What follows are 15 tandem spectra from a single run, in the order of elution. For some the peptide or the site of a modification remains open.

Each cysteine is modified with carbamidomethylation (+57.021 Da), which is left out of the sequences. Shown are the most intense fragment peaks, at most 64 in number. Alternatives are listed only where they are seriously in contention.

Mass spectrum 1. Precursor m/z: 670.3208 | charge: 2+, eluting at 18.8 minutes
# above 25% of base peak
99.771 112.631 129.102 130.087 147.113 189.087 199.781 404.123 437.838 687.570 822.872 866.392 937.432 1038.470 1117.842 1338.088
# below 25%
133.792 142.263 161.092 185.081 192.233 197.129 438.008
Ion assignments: {"y1 +K": 147.11, "y9": 866.39, "y10 +A": 937.43, "y11 +T": 1038.47, "b2 +ST": 189.09, "y1-H2O": 129.10, "y1-NH3": 130.09, "a2": 161.09}
First choice: STLTANSTGEGSSK
Confidence: 0.90
Competing matches: nothing close
Calculated mass: 1338.6263 Da
Mass error: +0.6 ppm
Share of listed intensity explained: 40%

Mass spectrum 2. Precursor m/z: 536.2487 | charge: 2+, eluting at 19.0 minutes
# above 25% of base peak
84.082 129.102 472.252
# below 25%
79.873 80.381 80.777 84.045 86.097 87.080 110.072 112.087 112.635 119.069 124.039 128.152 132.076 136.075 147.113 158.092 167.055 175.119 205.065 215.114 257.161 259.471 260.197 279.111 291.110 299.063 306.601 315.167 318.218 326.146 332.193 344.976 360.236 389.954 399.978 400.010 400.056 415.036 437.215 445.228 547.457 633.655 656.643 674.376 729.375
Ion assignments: nothing assigned
First choice: not identified

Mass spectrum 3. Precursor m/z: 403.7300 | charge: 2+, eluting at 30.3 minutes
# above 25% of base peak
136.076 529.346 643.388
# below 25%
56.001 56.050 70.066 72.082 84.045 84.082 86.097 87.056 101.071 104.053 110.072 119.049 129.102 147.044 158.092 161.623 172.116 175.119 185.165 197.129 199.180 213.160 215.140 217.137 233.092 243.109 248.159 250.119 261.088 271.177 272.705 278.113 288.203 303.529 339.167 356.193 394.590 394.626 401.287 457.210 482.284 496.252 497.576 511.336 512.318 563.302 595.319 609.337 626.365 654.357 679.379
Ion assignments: nothing assigned
First choice: unassigned

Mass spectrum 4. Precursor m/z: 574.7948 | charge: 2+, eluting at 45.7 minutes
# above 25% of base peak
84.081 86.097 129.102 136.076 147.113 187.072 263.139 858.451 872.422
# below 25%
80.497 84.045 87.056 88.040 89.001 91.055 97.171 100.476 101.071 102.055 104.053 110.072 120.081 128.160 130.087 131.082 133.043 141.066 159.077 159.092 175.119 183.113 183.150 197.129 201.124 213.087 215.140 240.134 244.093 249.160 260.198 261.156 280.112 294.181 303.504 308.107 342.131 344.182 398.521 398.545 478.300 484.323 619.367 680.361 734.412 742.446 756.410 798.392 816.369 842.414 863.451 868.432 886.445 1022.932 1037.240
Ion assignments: {"y1 +K": 147.11, "y2 +L": 260.20, "y6": 734.41, "y7 +E": 863.45, "b2 +GE": 187.07, "y1-H2O": 129.10, "y1-NH3": 130.09, "a2": 159.08, "internal TEL": 344.18, "immonium E-H2O": 84.05, "immonium K-NH3": 84.08, "immonium L/I": 86.10, "immonium E": 102.06, "immonium M": 104.05}
First choice: GEVETELMLK
Confidence: 0.60
Competing matches: none of these (0.40)

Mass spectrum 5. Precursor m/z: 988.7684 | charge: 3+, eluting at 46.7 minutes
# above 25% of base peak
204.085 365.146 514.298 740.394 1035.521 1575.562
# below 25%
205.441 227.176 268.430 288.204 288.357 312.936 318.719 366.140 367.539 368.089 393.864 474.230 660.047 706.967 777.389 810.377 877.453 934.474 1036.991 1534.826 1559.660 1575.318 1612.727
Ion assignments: {"y14": 1612.73, "b7": 777.39}
First choice: NYRSKAGDSDEEQSQESESLYDEAVK
Confidence: 0.55
Competing matches: none of these (0.45)

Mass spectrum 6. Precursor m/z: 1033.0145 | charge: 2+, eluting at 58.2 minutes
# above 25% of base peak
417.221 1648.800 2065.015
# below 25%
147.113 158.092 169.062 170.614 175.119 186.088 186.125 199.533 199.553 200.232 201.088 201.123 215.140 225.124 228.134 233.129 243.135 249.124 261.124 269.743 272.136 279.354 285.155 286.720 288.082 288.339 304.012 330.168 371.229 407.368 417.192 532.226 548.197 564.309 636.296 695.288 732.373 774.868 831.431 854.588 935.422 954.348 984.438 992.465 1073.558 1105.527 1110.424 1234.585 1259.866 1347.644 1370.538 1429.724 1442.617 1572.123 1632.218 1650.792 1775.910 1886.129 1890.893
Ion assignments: {"y1 +R": 175.12, "y3 +QN": 417.22, "y7": 831.43, "b10": 1234.59, "b14": 1648.80, "b16 +QN": 1890.89, "y1-NH3": 158.09, "y2-NH3": 272.14, "parent": 2065.02}
First choice: LLNDMRAQYETIAEQNR
Confidence: 0.40
Competing matches: none of these (0.60)

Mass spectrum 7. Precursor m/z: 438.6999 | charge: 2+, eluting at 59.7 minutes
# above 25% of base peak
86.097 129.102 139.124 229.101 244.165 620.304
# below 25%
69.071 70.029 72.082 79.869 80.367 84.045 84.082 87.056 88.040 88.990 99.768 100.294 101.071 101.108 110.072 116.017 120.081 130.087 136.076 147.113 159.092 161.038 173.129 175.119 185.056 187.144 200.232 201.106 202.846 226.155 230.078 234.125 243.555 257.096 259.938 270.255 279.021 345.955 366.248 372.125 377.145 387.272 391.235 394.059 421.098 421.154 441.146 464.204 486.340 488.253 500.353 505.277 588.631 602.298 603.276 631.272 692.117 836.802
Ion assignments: {"y1 +K": 147.11, "y2 +P": 244.17, "y3 +F": 391.24, "y1-H2O": 129.10, "y1-NH3": 130.09, "y2-H2O": 226.16, "a1": 84.05, "immonium K-NH3": 84.08, "immonium N": 87.06, "immonium Q": 101.07, "immonium K": 101.11, "immonium F": 120.08}
First choice: (pyro)-QNEMFPK
Confidence: 0.35
Competing matches: none of these (0.65)

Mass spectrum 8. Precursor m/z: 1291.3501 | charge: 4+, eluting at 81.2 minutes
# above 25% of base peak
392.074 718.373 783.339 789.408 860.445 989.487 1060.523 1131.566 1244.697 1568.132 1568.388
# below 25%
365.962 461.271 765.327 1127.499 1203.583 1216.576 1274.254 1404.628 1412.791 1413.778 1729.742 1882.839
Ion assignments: nothing assigned
First choice: no reliable match

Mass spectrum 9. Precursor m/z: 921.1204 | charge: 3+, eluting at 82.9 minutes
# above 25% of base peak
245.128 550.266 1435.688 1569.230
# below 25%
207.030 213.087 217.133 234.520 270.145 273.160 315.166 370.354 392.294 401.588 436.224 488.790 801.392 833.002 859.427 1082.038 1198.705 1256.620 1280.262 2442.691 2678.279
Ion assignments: nothing assigned
First choice: no confident match

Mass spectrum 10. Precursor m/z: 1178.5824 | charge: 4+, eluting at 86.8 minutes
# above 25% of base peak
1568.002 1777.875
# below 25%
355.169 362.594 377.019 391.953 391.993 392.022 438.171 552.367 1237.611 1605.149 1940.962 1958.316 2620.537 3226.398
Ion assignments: {"y10": 1237.61, "y15": 1777.88, "y16 +Y": 1940.96}
First choice: NTHFVTQWVNYADNNILPSVATWVYPCLGITQFNKQNTEK
Confidence: 0.60
Competing matches: none of these (0.40)

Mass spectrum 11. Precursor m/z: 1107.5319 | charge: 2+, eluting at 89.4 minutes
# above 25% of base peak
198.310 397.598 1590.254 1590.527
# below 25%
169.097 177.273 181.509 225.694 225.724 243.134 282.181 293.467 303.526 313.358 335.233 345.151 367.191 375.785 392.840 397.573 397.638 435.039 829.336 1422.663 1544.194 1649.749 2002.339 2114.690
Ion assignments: {"b2 +LE": 243.13}
First choice: LEFLCETDTNGKEKTLCR
Confidence: 0.40
Competing matches: none of these (0.60)

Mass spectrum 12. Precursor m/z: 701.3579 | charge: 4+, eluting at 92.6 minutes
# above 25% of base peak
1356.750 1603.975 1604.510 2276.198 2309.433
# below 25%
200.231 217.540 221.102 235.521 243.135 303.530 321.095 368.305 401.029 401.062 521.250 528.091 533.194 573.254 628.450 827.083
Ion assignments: nothing assigned
First choice: no confident match

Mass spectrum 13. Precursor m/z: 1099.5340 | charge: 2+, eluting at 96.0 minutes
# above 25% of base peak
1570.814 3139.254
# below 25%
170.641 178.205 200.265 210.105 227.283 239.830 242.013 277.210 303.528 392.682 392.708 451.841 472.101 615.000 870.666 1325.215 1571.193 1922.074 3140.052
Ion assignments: nothing assigned
First choice: unassigned

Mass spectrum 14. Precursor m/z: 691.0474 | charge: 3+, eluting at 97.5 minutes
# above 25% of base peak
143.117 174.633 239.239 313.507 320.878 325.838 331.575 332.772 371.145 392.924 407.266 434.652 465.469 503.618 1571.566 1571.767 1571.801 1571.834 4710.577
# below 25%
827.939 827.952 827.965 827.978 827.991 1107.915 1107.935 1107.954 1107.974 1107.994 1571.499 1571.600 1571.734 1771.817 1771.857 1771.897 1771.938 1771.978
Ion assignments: nothing assigned
First choice: no reliable match

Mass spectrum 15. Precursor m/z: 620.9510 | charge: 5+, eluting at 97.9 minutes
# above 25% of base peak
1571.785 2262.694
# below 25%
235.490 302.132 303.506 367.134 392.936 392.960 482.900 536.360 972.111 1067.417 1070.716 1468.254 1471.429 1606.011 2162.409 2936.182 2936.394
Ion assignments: nothing assigned
First choice: none found

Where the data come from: Sample from Schistosoma mansoni. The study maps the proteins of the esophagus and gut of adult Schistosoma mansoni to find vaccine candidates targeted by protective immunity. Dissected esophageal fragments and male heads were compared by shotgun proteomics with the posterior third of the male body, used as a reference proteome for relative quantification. Conditions of this sample: material: esophageal fragment; time: adult, 45 days after mouse infection. Proteins were subjected to digestion with trypsin.